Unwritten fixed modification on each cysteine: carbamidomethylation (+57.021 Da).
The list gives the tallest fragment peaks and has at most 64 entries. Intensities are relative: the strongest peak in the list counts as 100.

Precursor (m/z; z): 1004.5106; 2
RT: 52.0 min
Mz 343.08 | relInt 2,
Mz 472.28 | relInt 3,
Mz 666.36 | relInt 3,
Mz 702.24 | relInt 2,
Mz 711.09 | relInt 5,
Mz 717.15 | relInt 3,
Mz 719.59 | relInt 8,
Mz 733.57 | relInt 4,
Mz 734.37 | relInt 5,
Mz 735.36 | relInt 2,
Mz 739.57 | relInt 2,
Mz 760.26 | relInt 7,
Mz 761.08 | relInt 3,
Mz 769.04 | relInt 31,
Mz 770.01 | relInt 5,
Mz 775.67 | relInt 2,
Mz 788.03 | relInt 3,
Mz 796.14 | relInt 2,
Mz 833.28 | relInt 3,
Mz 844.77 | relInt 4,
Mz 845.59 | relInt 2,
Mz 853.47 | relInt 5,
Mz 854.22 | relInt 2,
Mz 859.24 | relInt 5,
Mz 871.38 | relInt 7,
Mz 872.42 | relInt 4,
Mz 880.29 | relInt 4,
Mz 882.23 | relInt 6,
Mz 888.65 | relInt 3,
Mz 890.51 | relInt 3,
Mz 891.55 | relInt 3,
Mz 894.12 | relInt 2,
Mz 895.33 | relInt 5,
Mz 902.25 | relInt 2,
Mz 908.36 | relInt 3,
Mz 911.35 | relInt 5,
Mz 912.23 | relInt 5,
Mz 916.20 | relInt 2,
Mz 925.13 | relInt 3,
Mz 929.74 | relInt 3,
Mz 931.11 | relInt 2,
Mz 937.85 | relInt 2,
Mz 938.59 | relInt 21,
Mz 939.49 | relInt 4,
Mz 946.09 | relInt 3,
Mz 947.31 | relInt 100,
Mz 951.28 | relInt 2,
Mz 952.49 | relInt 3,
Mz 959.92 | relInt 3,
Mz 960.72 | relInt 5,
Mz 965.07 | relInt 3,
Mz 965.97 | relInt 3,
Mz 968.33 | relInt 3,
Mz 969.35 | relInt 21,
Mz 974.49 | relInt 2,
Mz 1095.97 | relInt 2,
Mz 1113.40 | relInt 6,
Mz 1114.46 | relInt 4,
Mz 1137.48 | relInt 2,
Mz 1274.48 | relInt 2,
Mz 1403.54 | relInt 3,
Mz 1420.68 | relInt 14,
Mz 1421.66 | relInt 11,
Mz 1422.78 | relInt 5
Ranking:
* DLNEVPARQNHGFARAAAA, 99%
Modifications: none
Precursor error: +1.6 ppm
Explained intensity: 52%
Bonds covered: 7 of 18
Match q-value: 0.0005
Species: Schizosaccharomyces pombe
Residues the ladder does not order: L2-N3, P6-R8, Q9-N10, G12-A19
Marked peaks:
ion	m/z
b3	343.08
b4	472.28
y14^2+	719.59
y8	734.37
y8 isotope	735.36
y15^2+	769.04
y9	871.38
y9 isotope	872.42
b8	895.33
y18^2+	947.31
y10-17	968.33
y11	1113.40
y11 isotope	1114.46
b10	1137.48
b11	1274.48
y14-17	1420.68
y14-17 isotope	1421.66

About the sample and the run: The biological material was derived from Schizosaccharomyces pombe OY26. Sample details: strain: oy26; material: whole cell lysate; extract: in-gel digest with AspN. Peptides were produced with Asp-N as the protease. Spectra were recorded on LTQ Orbitrap Elite using CID fragmentation. Low-resolution MS/MS; allow 0.5 m/z on fragment masses.